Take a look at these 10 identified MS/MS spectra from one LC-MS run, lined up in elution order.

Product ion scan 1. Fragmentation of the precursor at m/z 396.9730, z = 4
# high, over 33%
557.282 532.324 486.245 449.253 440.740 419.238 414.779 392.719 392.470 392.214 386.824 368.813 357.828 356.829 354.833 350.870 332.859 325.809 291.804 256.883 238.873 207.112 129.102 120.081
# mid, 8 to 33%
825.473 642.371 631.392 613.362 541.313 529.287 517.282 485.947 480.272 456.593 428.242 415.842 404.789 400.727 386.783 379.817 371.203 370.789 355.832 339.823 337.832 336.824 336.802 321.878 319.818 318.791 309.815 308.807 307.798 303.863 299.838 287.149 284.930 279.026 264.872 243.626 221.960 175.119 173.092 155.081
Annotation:
392.719  precursor-NH3++++
392.470  precursor-H2O++++
440.740  y7-NH3++
120.081  imm F
486.245  b4-H2O+
449.253  y7++
557.282  b5-H2O+
392.214  y6-NH3++
529.287  y4-H2O+
243.626  b4-H2O++
485.947  y12+++
400.727  y6++
299.838  y7+++
175.119  y1+
173.092  a2+
541.313  y9++
Interpretation: EAFRALPPRERSR, 0.90
Calculated monoisotopic mass: 1583.8645 Da
Another precursor seems to contribute: KSFSGKKGHVLFRP/4 at m/z 397.73, with y3+ 419.238, y4+ 532.324, y5+ 631.392, y7+ 825.473

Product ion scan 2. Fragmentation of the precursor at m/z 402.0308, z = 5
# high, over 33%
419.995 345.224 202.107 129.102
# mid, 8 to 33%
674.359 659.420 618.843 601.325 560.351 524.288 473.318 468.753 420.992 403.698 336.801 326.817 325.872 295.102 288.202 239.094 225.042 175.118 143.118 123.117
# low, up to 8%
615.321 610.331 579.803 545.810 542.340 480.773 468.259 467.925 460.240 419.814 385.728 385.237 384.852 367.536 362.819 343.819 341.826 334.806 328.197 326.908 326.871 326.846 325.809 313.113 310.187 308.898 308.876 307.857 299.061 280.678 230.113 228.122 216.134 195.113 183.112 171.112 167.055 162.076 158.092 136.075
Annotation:
345.224  y3+
560.351  y5+
175.118  y1+
473.318  y4+
524.288  b8++
403.698  b6++
659.420  y6+
674.359  b11++
601.325  b10-H2O++
288.202  y2+
385.728  y7-NH3++
460.240  b7++
158.092  y1-NH3+
610.331  b10++
136.075  imm Y
280.678  y5++
542.340  y5-H2O+
328.197  y3-NH3+
385.237  y7-H2O++
Interpretation: SNRYERLKATQVSKGIR, 0.99
Calculated monoisotopic mass: 2005.1181 Da

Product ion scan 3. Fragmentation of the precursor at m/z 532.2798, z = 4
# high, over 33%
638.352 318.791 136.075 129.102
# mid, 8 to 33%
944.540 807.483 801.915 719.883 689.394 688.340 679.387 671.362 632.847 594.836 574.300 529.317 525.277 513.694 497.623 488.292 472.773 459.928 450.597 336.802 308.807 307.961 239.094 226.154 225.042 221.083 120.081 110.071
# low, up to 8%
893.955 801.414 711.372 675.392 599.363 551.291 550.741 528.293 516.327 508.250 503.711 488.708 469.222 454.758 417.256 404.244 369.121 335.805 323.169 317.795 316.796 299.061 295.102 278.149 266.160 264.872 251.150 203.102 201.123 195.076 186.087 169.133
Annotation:
136.075  imm Y
129.102  y1-H2O+
638.352  y10++
110.071  imm H
679.387  y5+
807.483  y6+
719.883  y11++
688.340  b6+
472.773  y7++
525.277  b5+
574.300  PKGQY internal
594.836  y9++
944.540  y7+
529.317  y8++
226.154  PK internal
801.915  y12++ M+1
893.955  y14++
516.327  y4+
266.160  HK internal
801.414  y12++
195.076  b2-NH3+
251.150  LH internal
508.250  b5-NH3+
528.293  HKYV internal
186.087  GQ internal
323.169  b3-NH3+
469.222  SMLH internal
404.244  y6++
417.256  y3+
711.372  y11-NH3++
Interpretation: NPKGQYYSMLHKYVNRK, 0.99
Calculated monoisotopic mass: 2125.0891 Da

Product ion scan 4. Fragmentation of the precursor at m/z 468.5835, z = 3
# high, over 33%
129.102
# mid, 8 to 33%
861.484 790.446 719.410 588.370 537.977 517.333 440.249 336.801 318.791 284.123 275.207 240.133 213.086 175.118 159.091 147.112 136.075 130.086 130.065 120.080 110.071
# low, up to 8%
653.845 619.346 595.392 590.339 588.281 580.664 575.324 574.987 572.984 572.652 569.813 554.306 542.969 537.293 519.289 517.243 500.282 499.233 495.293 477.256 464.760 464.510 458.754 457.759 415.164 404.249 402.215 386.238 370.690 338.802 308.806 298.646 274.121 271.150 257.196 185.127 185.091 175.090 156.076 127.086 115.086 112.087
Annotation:
129.102  y1-H2O+
284.123  b3+
588.370  y5+
147.112  y1+
275.207  y2+
861.484  y8+
790.446  y7+
719.410  y6+
130.086  y1-NH3+
213.086  b2+
517.333  y4+
653.845  y12++
185.091  a2+
404.249  y3+
415.164  b4+
298.646  b6-H2O++
257.196  y2-H2O+
386.238  y3-H2O+
402.215  AMKA internal
495.293  y9++
274.121  AAM internal
Interpretation: PDAMKAAMALEKK, 0.99
Calculated monoisotopic mass: 1402.7312 Da

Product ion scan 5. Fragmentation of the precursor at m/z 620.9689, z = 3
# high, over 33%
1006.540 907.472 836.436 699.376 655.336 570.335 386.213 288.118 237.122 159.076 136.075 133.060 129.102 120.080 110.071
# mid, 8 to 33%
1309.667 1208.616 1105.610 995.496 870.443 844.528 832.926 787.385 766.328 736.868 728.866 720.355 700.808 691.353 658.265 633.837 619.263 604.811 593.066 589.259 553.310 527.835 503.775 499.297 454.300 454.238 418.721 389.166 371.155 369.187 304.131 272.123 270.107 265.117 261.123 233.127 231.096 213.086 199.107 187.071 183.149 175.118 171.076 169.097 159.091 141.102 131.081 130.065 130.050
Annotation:
907.472  y8+
159.076  b2+
836.436  y7+
699.376  y6+
136.075  imm Y
655.336  y12++
386.213  y3+
1006.540  y9+
570.335  y5+
288.118  b3+
110.071  imm H
237.122  TY-CO internal
131.081  a2+
736.868  y13++
418.721  y7++
187.071  GE internal
604.811  y11++
787.385  y14++
265.117  TY internal
499.297  y4+
1208.616  y11+
304.131  TCV internal
213.086  ET-H2O internal
270.107  b3-H2O+
454.238  y8++
231.096  ET internal
1309.667  y12+
553.310  y10++
503.775  y9++
175.118  y1+
369.187  y3-NH3+
1105.610  y10+
371.155  b4-H2O+
389.166  b4+
Interpretation: TGETYTCVVAHEALPNR, 0.99
Calculated monoisotopic mass: 1859.8836 Da

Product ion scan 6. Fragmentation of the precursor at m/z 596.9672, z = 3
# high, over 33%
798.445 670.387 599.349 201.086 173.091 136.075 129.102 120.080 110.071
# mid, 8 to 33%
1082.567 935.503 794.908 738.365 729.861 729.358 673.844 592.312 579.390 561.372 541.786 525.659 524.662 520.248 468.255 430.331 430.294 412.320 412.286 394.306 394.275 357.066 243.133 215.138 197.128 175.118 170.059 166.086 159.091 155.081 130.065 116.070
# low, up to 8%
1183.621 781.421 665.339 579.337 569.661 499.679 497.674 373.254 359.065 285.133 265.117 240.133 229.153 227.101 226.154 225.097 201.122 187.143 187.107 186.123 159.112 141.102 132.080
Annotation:
173.091  a2+
136.075  imm Y
110.071  imm H
120.080  imm F
201.086  b2+
798.445  y7+
670.387  y6+
599.349  y5+
935.503  y8+
673.844  y11++
468.255  y8++
738.365  y12++
215.138  EI-CO internal
243.133  EI internal
794.908  y13++
729.861  y12-H2O++ M+1
729.358  y12-H2O++
592.312  y10++
1082.567  y9+
175.118  y1+
541.786  y9++
781.421  y7-NH3+
227.101  PE internal
265.117  YT internal
373.254  y3+
285.133  FH internal
1183.621  y10+
Interpretation: AEIEYTFHQAPEVVR, 0.99
Calculated monoisotopic mass: 1787.8842 Da

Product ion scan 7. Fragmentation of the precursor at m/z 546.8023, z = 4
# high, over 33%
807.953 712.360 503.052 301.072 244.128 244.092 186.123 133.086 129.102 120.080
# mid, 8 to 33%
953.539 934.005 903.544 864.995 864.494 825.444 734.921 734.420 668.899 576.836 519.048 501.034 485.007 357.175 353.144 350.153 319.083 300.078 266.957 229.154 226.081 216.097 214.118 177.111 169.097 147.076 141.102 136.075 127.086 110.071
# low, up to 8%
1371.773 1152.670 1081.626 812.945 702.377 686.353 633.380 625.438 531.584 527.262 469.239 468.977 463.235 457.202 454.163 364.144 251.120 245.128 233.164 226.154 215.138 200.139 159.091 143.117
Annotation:
186.123  a2+
244.128  y2+
807.953  y14++
712.360  y6+
120.080  imm F
734.921  y13++ M+1
668.899  y12++
864.995  y15++ M+1
734.420  y13++
214.118  b2+
864.494  y15++
357.175  NEI internal
825.444  y7+
147.076  y1+
953.539  y8+
350.153  FMA internal
576.836  y10++
1152.670  y10+
469.239  PKNE internal
1081.626  y9+
633.380  y11++
457.202  b4+
463.235  IFMA internal
Interpretation: NVNEIFMAIAKKLPKNEPQ, 0.99
Calculated monoisotopic mass: 2183.1773 Da

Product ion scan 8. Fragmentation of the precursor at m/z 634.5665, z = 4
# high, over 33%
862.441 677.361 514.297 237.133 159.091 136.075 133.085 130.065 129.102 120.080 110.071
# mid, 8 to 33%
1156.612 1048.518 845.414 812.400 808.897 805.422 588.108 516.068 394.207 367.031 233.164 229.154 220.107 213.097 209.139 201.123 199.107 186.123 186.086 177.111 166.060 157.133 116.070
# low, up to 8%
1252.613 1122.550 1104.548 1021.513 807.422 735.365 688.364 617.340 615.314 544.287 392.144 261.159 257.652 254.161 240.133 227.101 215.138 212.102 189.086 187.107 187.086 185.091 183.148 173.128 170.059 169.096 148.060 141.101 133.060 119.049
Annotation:
136.075  imm Y
514.297  y4+
159.091  imm W
120.080  imm F
237.133  b2+
110.071  imm H
677.361  y5+
862.441  y7+
805.422  y6+
209.139  a2+
199.107  PE-CO internal
1048.518  y8+
845.414  y7-NH3+
186.123  KG internal
394.207  y6-H2O++
186.086  GQ internal
233.164  LF-CO internal
257.652  y4++
148.060  y1+
735.365  b12-H2O++
254.161  PR internal
227.101  PE internal
261.159  LF internal
688.364  PEKGYL internal
Interpretation: VHPEKGYLFWTEWGQYPRIE, 0.90
Calculated monoisotopic mass: 2534.2383 Da

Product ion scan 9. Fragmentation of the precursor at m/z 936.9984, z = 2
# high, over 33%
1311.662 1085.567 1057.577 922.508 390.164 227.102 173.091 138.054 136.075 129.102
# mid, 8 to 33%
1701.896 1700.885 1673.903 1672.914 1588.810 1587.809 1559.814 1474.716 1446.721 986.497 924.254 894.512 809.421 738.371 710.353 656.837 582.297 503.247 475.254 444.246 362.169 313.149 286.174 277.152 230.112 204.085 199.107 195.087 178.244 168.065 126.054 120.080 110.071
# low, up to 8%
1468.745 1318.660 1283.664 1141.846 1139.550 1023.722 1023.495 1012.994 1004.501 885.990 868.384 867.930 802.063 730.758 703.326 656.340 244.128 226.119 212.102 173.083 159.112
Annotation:
173.091  y2+
1085.567  b9+
390.164  YPE internal
136.075  imm Y
1311.662  b11+
922.508  b8+
1057.577  a9+
1474.716  b12+
1588.810  b13+ M+1
1559.814  a13+
809.421  b7+
894.512  a8+
582.297  b5+
1587.809  b13+
286.174  y3+
503.247  IYPE internal
1700.885  b14+
710.353  PRNDIN internal
1446.721  a12+
656.837  b11++ M+1
656.340  b11++
1283.664  a11+
Interpretation: VPRNDINIYPEYILPG, 0.99
Calculated monoisotopic mass: 1871.9781 Da

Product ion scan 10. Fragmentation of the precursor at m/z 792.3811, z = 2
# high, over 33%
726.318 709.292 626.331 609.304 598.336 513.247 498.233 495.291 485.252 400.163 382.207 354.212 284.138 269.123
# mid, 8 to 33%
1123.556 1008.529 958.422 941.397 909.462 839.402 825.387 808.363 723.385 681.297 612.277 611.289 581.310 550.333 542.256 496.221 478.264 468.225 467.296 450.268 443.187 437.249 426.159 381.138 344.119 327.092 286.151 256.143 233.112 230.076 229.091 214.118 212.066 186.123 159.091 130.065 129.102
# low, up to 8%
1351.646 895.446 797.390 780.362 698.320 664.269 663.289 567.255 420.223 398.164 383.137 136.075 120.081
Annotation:
626.331  b6+
382.207  PGNI internal
513.247  b5+
495.291  PGNII internal
269.123  PGN internal
485.252  a5+
726.318  PWVDNN internal
609.304  b6-NH3+
598.336  a6+
498.233  PWVD internal
400.163  b4+
909.462  b8+
344.119  DNN internal
443.187  y4-H2O+
496.221  b5-NH3+
958.422  y8+
612.277  PWVDN internal
233.112  y2+
1008.529  b9+
1123.556  b10+
941.397  y8-NH3+
159.091  imm W
723.385  b7+
383.137  b4-NH3+
1351.646  b12+
Interpretation: MPGNIIPWVDNNVD, 0.99
Calculated monoisotopic mass: 1582.7450 Da

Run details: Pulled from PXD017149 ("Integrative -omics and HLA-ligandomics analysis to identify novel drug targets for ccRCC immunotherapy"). Taxon: Homo sapiens. HLA ligandomics of clear cell renal cell carcinoma tumors, paired non-tumor kidney tissue and benign tissues was used to find tumor-exclusive HLA-presented peptides. These were intersected with ccRCC-enriched pathway genes from transcriptomics to propose immunotherapy targets. HLA class I (W6/32) and class II (Tü39, L243) peptide complexes immunoaffinity purified from tissue; peptides analysed by reversed-phase nanoLC-MS/MS on LTQ Orbitrap, five technical replicates per sample; Proteome Discoverer search, unspecific cleavage, 5% FDR. The sample: material: tumor tissue; clinical group: clear cell renal cell carcinoma; extract: HLA class II peptides (Tü39 and L243 immunoprecipitation). No enzymatic digestion preceded the measurement of these peptides. These are HCD spectra acquired on LTQ Orbitrap.